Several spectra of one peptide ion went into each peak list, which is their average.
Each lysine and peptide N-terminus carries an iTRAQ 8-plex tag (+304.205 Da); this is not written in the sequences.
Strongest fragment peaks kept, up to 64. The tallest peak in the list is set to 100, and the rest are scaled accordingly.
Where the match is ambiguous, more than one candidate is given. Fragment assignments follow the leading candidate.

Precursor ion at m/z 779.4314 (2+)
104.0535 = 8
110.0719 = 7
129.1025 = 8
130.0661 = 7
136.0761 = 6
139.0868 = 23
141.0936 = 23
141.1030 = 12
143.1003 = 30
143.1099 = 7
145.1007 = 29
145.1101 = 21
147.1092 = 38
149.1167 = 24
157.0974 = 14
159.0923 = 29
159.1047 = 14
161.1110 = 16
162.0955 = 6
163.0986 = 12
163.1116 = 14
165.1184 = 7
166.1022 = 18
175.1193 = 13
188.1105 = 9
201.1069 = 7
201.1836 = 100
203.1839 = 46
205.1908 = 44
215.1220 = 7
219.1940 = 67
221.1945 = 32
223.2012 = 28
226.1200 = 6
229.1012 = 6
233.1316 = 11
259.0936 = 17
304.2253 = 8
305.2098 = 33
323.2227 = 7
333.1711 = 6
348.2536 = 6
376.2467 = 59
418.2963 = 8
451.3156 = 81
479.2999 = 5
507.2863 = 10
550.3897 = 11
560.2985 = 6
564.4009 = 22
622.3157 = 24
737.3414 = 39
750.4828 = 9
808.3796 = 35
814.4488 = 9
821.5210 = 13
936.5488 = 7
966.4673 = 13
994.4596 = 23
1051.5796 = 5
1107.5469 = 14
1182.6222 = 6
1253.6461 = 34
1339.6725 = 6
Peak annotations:
| m/z | ion |
|---|---|
| 104.0535 | immonium M |
| 159.0923 | immonium W |
| 305.2098 | intact tag |
| 348.2536 | a1 |
| 376.2467 | b1 |
| 451.3156 | y1 |
| 479.2999 | a2 |
| 507.2863 | b2 |
| 564.4009 | y2 |
| 622.3157 | b3 |
| 737.3414 | b4 |
| 750.4828 | y3 |
| 808.3796 | b5 |
| 821.5210 | y4 |
| 936.5488 | y5 |
| 966.4673 | a6 |
| 994.4596 | b6 |
| 1051.5796 | y6 |
| 1107.5469 | b7 |
| 1182.6222 | y7 |
Candidates, best first:
1. AMDDAWLK - 99%
Modified residues: only the fixed ones
Formula: C56[13C]14H112N16[15N]2O19S
Calculated monoisotopic mass: 1556.8482 Da
Backbone bonds with an ion: 7 of 7

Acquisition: Source organism: Escherichia coli. Fragmentation | HCD.